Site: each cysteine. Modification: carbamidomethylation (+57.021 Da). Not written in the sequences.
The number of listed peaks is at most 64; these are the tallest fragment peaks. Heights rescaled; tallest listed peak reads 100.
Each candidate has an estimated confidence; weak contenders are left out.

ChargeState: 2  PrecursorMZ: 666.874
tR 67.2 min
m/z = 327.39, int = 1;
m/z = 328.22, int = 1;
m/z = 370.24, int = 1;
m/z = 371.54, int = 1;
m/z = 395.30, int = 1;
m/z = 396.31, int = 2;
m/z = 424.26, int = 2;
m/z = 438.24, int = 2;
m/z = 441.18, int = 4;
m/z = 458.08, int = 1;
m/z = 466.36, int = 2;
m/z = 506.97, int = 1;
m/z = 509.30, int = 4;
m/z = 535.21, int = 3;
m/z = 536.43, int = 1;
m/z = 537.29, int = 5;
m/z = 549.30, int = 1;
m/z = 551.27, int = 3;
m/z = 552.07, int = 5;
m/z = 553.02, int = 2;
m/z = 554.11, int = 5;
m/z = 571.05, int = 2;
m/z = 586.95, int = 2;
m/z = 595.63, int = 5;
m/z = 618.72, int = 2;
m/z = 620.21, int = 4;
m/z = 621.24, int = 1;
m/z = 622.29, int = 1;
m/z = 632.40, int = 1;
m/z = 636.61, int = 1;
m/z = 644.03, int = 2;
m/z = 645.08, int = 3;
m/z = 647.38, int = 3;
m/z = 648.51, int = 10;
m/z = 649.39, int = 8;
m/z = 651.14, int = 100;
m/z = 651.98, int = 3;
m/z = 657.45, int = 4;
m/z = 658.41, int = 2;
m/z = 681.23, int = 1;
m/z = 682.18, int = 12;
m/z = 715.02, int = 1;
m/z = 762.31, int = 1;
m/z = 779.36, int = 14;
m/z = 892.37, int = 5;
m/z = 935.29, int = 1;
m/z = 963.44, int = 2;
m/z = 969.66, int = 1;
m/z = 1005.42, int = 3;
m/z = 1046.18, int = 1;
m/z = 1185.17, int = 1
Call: AALNALQPPEFR[Label:13C(6)]
Conf.: 99%
Lower-ranked matches: none in contention
Theoretical neutral mass: 1331.7293 Da
Intensity explained: 59%
Bonds covered: 4 of 11
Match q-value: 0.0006
Precursor neutral mass: 1331.733 Da
Stretches of unproven order: L3-A5, L6-Q7, P8-E10, F11-R12
Identified fragments:
m/z = 327.39, int = 1, id = ?;
m/z = 328.22, int = 1, id = ?;
m/z = 370.24, int = 1, id = ?;
m/z = 371.54, int = 1, id = ?;
m/z = 395.30, int = 1, id = ?;
m/z = 396.31, int = 2, id = ?;
m/z = 424.26, int = 2, id = b5-NH3;
m/z = 438.24, int = 2, id = ?;
m/z = 441.18, int = 4, id = b5;
m/z = 458.08, int = 1, id = ?;
m/z = 466.36, int = 2, id = ?;
m/z = 506.97, int = 1, id = ?;
m/z = 509.30, int = 4, id = ?;
m/z = 535.21, int = 3, id = ?;
m/z = 536.43, int = 1, id = ?;
m/z = 537.29, int = 5, id = ?;
m/z = 549.30, int = 1, id = ?;
m/z = 551.27, int = 3, id = ?;
m/z = 552.07, int = 5, id = ?;
m/z = 553.02, int = 2, id = ?;
m/z = 554.11, int = 5, id = ?;
m/z = 571.05, int = 2, id = ?;
m/z = 586.95, int = 2, id = ?;
m/z = 595.63, int = 5, id = y10++;
m/z = 618.72, int = 2, id = ?;
m/z = 620.21, int = 4, id = ?;
m/z = 621.24, int = 1, id = ?;
m/z = 622.29, int = 1, id = ?;
m/z = 632.40, int = 1, id = ?;
m/z = 636.61, int = 1, id = ?;
m/z = 644.03, int = 2, id = ?;
m/z = 645.08, int = 3, id = ?;
m/z = 647.38, int = 3, id = ?;
m/z = 648.51, int = 10, id = ?;
m/z = 649.39, int = 8, id = ?;
m/z = 651.14, int = 100, id = y5;
m/z = 651.98, int = 3, id = y5 iso1;
m/z = 657.45, int = 4, id = ?;
m/z = 658.41, int = 2, id = ?;
m/z = 681.23, int = 1, id = ?;
m/z = 682.18, int = 12, id = b7;
m/z = 715.02, int = 1, id = ?;
m/z = 762.31, int = 1, id = ?;
m/z = 779.36, int = 14, id = y6 or b8;
m/z = 892.37, int = 5, id = y7;
m/z = 935.29, int = 1, id = ?;
m/z = 963.44, int = 2, id = ?;
m/z = 969.66, int = 1, id = ?;
m/z = 1005.42, int = 3, id = b10;
m/z = 1046.18, int = 1, id = ?;
m/z = 1185.17, int = 1, id = ?

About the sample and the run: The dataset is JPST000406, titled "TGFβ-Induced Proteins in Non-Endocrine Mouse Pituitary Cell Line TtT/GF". Source species: Mus musculus. Experimental condition: strain: TtT/GF; material: cultured cells; silac mix: vehicle (light) and SB431542 TGFβ receptor I inhibitor (heavy); fraction: fraction 11. Protease for the digest: trypsin. Mass spectrometer used: LTQ Orbitrap. Fragment masses are of low resolution, good to about 0.5 m/z.